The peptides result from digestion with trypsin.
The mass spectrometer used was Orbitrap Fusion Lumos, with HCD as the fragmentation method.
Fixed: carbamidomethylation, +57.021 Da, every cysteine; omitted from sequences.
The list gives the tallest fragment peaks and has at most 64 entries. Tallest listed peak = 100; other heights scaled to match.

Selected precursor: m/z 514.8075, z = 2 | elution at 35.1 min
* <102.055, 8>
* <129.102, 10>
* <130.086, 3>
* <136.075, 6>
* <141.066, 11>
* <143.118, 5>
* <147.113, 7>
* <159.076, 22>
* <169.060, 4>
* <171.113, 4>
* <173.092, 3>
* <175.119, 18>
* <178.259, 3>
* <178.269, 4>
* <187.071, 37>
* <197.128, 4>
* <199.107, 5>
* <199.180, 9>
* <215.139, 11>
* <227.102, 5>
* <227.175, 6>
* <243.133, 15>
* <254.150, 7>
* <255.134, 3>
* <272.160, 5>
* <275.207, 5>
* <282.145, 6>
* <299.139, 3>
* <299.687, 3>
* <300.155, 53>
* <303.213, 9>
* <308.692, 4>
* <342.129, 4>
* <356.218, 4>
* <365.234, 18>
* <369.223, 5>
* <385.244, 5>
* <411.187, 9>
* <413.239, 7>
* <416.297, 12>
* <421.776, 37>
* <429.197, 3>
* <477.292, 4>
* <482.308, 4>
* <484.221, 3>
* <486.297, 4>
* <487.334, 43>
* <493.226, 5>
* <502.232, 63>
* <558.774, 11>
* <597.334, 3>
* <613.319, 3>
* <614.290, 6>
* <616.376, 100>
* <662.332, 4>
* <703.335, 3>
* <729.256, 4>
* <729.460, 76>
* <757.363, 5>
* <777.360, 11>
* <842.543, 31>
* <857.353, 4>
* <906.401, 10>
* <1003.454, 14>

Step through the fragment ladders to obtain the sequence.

Precursor m/z 514.8075 at 2+ works out to 1027.600 Da neutral mass.

y series, read from the C-terminus, starting from water plus a proton (19.018):
y1 175.119: +156.101 = R
y2 303.213: +128.094 = K
y3 416.297: +113.084 = L/I
y4 487.334: +71.037 = A
y5 616.376: +129.042 = E
y6 729.460: +113.084 = L/I
y7 842.543: +113.083 = L/I
The gap from the last y ion to the whole peptide (MH+) is 186.06, which corresponds to a gap that fits W, or A + D, or E + G (order open)

b series, reading in from the N-terminus, initial value a proton (1.007):
b? 187.071: +186.064 = a gap that fits W, or A + D, or E + G (order open)
b? 300.155: +113.084 = L/I
b? 413.239: +113.084 = L/I
b? 613.319: +200.080 = a gap that fits A + E (order open)
Remaining mass between the last b ion and MH+ - H2O: 397.28 = a gap (residues unknown)

The steps fix <186.064>LLEALKR, where a mass stands for residues that they leave open. L is written for L/I.

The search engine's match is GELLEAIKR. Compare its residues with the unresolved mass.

186.064 = GE (calculated 186.064)
Its calculated mass is 1027.603 Da, and the precursor gives 1027.600.

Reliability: confident
Ion assignments: y1 (175.12); y2 (303.21); y3 (416.30); y4 (487.33); y5 (616.38); y5++ (308.69); y6 (729.46); y6++ (365.23); y7 (842.54); y7++ (421.78); y8++ (486.30); b2 (187.07); b3 (300.16); b4 (413.24); b6 (613.32); y5-H2O++ (299.69); y8-H2O++ (477.29); b2-H2O (169.06); b3-H2O (282.15); a2 (159.08); a3 (272.16); a4 (385.24); int. LL-CO (199.18); int. EL-CO (215.14); int. LL (227.18); int. EL (243.13); int. ELL (356.22); immonium E (102.06)
Likely also present: EGLELPEDEEEKK (3+), giving y1 (147.11); y2 (275.21); b4 (429.20); y5 (662.33); y6 (777.36); y7 (906.40); y8 (1003.45)